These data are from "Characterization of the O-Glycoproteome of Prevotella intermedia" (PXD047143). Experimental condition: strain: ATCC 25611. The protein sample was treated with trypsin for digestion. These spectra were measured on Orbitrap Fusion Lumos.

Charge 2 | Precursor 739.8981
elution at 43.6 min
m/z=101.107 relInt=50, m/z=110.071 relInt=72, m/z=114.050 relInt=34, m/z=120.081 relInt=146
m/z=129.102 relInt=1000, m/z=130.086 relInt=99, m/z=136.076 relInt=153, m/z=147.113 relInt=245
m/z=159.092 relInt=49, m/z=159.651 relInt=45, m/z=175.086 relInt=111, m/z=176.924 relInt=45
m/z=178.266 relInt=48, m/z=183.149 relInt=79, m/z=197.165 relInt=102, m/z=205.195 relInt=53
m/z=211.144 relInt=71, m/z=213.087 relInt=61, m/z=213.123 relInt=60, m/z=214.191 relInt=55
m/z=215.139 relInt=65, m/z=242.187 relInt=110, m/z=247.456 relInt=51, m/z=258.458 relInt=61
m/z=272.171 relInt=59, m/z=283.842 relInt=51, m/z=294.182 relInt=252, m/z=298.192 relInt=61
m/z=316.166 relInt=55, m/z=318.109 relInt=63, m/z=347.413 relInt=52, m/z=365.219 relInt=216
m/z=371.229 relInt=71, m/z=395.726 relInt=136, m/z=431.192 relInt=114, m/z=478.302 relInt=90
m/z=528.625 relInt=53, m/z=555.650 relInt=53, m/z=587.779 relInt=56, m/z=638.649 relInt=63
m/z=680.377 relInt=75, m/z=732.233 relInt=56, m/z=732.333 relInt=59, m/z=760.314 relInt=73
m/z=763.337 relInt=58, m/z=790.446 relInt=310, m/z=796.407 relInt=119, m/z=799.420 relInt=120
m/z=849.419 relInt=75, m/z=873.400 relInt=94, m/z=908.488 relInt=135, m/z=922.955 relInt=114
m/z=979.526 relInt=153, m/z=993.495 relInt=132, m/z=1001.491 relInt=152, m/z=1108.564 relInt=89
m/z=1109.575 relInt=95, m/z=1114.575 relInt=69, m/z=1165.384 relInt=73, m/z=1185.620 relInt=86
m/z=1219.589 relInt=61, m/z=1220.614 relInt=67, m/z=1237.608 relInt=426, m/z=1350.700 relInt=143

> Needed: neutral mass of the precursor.
The value is 1477.782 Da, the product of (m/z − 1.00728) and 2.

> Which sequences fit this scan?
KIEEALDW(ox)IAFK
Match confidence: good
Runners-up: nothing close

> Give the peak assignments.
m/z 147.113: y1
m/z 294.182: y2
m/z 365.219: y3
m/z 478.302: y4
m/z 680.377: y5
m/z 908.488: y7
m/z 979.526: y8
m/z 1108.564: y9
m/z 1237.608: y10
m/z 1350.700: y11
m/z 242.187: b2
m/z 371.229: b3
m/z 799.420: b7
m/z 1001.491: b8
m/z 1114.575: b9
m/z 1185.620: b10
m/z 129.102: y1-H2O
m/z 130.086: y1-NH3
m/z 1219.589: y10-H2O
m/z 101.107: a1
m/z 214.191: a2
m/z 316.166: int. W(ox)I
m/z 318.109: int. DW(ox)
m/z 431.192: int. LDW(ox)
m/z 120.081: F immonium
m/z 159.092: W immonium
m/z 1109.575: y9 M+1